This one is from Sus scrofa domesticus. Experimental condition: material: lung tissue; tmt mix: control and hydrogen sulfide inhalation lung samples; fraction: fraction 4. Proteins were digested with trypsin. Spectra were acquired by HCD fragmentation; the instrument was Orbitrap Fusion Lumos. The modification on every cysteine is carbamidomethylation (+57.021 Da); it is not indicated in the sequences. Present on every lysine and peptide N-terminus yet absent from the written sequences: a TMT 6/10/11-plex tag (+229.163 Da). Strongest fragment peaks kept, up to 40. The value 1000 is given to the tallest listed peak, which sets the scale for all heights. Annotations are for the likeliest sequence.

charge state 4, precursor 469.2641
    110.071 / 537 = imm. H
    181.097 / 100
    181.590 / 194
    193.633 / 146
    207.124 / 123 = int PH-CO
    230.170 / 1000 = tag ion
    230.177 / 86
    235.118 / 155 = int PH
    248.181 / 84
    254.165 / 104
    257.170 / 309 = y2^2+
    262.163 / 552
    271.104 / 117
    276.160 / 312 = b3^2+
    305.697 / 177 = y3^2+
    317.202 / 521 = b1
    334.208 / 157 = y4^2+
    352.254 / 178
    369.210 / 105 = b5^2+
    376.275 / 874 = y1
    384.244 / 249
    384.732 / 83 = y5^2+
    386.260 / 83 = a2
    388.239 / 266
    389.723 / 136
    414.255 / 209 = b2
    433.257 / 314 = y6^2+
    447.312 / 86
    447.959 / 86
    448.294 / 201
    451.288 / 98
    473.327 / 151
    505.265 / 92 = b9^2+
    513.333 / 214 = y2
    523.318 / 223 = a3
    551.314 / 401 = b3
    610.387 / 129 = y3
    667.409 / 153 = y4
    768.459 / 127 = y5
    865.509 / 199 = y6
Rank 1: SPHVSGSGAPTGPHK
P(correct): 0.99
Modifications: only the fixed ones | Monoisotopic mass: 1873.0212 Da | Error: +3.3 ppm | Share of listed intensity explained: 70% | Precursor neutral mass: 1873.027 Da | Residues the ladder does not order: V4-S5, G6-A9